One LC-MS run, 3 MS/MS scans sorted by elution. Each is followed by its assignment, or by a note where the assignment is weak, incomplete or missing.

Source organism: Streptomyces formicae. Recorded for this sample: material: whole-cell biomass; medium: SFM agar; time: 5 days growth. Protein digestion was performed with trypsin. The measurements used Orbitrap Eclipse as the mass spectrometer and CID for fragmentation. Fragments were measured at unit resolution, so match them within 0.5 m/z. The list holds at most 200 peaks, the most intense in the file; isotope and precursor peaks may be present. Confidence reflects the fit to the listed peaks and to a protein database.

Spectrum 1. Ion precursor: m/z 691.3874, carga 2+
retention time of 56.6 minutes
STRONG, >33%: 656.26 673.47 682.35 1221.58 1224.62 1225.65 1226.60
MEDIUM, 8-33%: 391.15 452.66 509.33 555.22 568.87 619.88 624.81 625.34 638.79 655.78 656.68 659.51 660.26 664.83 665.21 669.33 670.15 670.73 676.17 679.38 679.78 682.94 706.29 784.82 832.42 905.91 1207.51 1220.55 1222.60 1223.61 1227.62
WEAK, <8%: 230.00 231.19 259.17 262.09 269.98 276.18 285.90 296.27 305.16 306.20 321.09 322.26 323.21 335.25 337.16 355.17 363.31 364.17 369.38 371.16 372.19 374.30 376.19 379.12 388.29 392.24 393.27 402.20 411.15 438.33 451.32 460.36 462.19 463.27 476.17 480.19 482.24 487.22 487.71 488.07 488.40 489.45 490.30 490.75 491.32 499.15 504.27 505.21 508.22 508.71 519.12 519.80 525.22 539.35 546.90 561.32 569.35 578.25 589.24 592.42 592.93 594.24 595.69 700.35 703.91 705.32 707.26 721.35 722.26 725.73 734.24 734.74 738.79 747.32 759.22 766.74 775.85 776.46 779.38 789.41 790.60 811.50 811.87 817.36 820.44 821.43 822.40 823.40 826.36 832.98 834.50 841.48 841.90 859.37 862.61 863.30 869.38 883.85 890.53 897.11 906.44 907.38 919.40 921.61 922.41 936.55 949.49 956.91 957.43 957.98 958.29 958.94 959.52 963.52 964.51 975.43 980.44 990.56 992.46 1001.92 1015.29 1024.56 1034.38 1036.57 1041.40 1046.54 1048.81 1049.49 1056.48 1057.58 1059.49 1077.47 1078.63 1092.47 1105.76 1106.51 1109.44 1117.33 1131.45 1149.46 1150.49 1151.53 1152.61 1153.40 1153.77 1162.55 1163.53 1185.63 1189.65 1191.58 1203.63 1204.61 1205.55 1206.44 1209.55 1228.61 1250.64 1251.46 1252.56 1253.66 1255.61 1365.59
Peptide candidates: unassigned

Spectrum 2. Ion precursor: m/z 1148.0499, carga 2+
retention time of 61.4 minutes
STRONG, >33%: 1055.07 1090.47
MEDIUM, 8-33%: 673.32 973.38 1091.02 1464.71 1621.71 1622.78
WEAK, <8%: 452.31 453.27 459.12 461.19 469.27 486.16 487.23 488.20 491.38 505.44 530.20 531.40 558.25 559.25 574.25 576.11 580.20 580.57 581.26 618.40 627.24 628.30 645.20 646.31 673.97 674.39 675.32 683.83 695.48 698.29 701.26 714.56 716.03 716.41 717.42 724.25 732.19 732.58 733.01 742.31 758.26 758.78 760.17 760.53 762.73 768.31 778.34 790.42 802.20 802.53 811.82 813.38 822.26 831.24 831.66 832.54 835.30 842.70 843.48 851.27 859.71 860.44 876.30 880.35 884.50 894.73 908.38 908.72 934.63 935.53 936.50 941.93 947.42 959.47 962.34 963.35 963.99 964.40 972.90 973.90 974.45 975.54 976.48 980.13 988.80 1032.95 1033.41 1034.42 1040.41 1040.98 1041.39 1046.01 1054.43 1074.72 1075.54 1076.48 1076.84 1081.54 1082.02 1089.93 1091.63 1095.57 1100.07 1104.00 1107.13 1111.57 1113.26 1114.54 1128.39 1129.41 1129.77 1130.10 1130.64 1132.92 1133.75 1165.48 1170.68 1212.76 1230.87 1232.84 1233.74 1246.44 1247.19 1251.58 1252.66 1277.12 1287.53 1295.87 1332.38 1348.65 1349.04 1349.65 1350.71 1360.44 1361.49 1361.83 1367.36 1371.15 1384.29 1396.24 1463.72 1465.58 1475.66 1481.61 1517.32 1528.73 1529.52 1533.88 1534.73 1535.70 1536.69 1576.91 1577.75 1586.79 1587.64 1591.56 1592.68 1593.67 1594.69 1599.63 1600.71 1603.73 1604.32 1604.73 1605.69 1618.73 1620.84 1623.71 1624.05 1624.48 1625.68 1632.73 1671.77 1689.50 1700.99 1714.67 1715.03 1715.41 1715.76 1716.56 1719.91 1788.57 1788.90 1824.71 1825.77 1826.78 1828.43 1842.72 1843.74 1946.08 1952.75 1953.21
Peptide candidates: no reliable match

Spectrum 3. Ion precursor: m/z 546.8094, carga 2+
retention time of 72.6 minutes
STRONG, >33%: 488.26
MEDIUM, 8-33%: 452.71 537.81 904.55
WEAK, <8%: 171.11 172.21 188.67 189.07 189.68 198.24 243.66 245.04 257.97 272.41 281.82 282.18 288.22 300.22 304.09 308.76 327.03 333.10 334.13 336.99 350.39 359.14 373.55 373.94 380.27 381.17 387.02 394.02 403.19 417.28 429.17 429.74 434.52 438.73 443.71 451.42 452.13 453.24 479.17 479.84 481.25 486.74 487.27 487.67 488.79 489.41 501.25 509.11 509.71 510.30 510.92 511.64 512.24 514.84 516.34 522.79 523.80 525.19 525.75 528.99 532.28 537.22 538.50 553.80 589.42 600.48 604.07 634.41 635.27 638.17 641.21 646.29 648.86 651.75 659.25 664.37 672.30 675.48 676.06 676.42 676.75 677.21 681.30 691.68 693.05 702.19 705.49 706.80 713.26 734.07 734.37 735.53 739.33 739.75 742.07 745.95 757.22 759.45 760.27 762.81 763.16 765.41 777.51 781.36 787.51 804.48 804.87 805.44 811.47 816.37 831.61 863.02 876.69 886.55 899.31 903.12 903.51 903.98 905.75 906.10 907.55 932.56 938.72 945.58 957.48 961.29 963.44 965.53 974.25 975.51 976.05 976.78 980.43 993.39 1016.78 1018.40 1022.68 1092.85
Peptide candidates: {"[TMTpro]-ELEEVAV": 0.90}
Ion assignments: p-H2O²⁺ = 537.81; b5 = 904.55; b4 = 805.44; y2 = 189.07